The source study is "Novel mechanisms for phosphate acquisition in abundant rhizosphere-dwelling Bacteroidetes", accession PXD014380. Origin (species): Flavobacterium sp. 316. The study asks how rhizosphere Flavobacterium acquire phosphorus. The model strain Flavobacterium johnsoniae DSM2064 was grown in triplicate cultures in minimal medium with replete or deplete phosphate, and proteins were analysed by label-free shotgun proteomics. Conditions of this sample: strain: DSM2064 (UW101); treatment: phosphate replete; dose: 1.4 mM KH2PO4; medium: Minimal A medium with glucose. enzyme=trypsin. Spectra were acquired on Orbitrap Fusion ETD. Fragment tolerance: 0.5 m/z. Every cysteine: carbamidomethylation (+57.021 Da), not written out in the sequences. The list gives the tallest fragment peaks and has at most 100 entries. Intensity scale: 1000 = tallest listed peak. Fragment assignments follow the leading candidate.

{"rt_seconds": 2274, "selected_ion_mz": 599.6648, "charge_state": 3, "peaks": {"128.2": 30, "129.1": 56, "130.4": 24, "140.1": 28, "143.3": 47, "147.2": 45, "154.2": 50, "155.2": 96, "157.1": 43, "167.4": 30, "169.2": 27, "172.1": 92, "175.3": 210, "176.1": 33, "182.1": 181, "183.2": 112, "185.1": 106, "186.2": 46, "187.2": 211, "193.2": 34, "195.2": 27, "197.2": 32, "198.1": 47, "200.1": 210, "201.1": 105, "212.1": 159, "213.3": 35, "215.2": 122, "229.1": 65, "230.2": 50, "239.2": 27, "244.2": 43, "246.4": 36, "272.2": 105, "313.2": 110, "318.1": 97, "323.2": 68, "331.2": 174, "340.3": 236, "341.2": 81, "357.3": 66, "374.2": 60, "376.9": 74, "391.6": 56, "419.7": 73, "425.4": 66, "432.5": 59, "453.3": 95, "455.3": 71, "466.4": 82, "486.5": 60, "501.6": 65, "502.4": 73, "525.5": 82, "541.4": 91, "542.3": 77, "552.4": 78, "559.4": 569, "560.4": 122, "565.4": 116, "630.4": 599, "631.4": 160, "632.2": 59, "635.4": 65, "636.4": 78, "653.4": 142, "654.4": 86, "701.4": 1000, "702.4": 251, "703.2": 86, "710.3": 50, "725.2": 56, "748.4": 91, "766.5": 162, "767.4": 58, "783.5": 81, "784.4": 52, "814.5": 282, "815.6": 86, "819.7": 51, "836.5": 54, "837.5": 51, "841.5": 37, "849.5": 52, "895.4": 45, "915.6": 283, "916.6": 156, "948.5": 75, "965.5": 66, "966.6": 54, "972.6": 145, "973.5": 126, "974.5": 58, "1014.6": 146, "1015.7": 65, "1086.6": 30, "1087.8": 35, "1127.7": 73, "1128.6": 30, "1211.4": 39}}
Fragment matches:
175.3 y1
502.4 y4
559.4 y5
630.4 y6
701.4 y7
814.5 y8
915.6 y9
1014.6 y10
1127.7 y11
200.1 b2
331.2 b3
783.5 b7
541.4 y5-H2O
182.1 b2-H2O
313.2 b3-H2O
653.4 b6-NH3
766.5 b7-NH3
172.1 a2
560.4 y5 13C
631.4 y6 13C
702.4 y7 13C
767.4 b7-NH3 13C
784.4 b7 13C
815.6 y8 13C
916.6 y9 13C
1015.7 y10 13C
1128.6 y11 13C
Possible peptides:
#1 QAMPNKLVTIAAGNNVR (0.99)
Calculated monoisotopic mass: 1795.9727 Da
Mass error: -0.1 ppm
Explained intensity: 52%
Bonds covered: 11 of 16